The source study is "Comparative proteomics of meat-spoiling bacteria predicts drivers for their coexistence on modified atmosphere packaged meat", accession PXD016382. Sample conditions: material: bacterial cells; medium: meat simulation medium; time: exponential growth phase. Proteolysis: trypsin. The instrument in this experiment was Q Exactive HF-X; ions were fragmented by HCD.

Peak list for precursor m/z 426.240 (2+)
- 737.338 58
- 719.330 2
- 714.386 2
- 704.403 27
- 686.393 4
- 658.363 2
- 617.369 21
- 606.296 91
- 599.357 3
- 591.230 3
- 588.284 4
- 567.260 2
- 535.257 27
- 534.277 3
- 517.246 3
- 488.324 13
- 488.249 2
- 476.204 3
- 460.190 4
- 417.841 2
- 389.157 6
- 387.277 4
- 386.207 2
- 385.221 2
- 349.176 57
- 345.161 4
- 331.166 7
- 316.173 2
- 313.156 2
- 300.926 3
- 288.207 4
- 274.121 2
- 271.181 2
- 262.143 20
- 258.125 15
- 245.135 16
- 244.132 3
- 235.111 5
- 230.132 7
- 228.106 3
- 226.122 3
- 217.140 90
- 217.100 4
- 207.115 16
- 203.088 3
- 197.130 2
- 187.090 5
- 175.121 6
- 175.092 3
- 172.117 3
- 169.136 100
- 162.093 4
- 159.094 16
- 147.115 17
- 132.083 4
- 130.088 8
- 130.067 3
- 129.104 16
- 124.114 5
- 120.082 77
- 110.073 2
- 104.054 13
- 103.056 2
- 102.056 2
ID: FSETVLR
Estimated confidence: near certain, 99%
Next best: none close
Modified residues: none; Formula: C38H62N10O12; Theoretical neutral mass: 850.4549 Da; Protein match: Threonine synthase (KII88_07870, A0AB35G119); Residues: 424-430; Taxon: Leuconostoc gelidum; Precursor neutral mass: 850.465 Da
Fragment ions:
imm. F	120.082
y6	704.403
y5	617.369
a2	207.115
y4	488.324
y1	175.121
b2	235.111
y6-H2O	686.393
y2	288.207
y3	387.277
b2-H2O	217.100
y5-H2O	599.357
imm. E	102.056
y2-NH3	271.181
Likely interfering peptide: IMAWSDK (2+, m/z 425.72): y1 147.115, b2 245.135, y2 262.143, b3 316.173, y3 349.176, y4 535.257, y5 606.296, y6 737.338